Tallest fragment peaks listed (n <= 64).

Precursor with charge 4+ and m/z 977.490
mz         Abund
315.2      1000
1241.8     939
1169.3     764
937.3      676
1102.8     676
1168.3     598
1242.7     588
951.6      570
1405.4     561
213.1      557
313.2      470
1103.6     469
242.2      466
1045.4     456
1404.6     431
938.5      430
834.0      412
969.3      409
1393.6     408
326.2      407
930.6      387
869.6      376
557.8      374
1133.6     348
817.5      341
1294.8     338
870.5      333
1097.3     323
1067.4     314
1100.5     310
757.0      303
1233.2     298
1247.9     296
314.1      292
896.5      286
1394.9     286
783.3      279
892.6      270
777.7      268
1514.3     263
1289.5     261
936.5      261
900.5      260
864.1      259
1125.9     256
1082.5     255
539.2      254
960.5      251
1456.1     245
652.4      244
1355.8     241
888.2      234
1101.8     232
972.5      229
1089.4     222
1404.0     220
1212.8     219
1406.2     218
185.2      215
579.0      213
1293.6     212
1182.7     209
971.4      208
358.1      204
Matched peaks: 315.2 y3 +PAK, 817.5 y8, 930.6 y9 +L, 1067.4 y10 +H, 834.0 y15 2+, 869.6 y16 2+ +A, 1045.4 y19 2+ +TSY, 1102.8 y20 2+ +D, 1168.3 y21 2+ +M, 1241.8 y22 2+ +F, 1355.8 y24 2+ +DI, 1404.6 y25 2+ +P, 936.5 y25 3+, 242.2 b2 +LQ, 313.2 b3 +A, 1100.5 b10, 960.5 b17 2+, 652.4 b6-H2O
Best match: LQAIEDLVSMPDIFMDTSYAIAMHFHLSTSQVPAK
Estimated confidence: highly likely
PTMs: none; Chemical formula: C175H272N42O53S3; Calculated monoisotopic mass: 3905.9042 Da; Intensity explained: 35%; Backbone bonds with an ion: 15 of 34; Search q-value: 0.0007; Organism: Homo sapiens; Order not shown by the fragments: L1-Q2, I4-M10, D12-I13, S18-Y19, I21-F25, S28-V32, P33-K35

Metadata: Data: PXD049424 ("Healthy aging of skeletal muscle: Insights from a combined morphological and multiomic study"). Origin (species): Homo sapiens. Digest: trypsin. Acquired on Orbitrap Fusion Lumos with HCD. MS2 resolution: low (0.5 m/z tolerance).